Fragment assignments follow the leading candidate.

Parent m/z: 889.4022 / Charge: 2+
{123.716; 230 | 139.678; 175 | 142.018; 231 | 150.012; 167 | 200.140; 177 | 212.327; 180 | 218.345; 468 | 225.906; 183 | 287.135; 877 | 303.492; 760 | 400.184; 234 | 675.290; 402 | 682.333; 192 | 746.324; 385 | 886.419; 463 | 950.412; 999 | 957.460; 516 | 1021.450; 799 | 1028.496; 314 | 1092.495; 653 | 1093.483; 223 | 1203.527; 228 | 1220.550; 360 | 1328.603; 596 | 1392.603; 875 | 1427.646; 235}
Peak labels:
b3	287.14
QVGD internal	400.18
y5	675.29
y6	746.32
y8-CH4SO	886.42
y8	950.41
y9-CH4SO	957.46
y9	1021.45
y10-CH4SO	1028.50
y10	1092.50
y11-NH3	1203.53
y11	1220.55
y13-CH4SO	1328.60
y13	1392.60
Suggested sequence: SAQVGDQAAGFASEM[Oxidation]HR
Confidence: very high
Modifications: oxidation on M15
Chemical formula: C72H112N24O27S
Calculated mass: 1776.7849 Da
Precursor error: +2.8 ppm
Intensity explained: 71%
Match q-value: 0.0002
Neutral mass: 1776.790 Da
Order not fixed by the main ion series: S1-Q3, G5-D6, G10-F11, S13-R17

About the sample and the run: Taxon: Drosophila melanogaster. Cleaved with trypsin. Fragmentation was carried out by HCD, with Q Exactive HF as the instrument.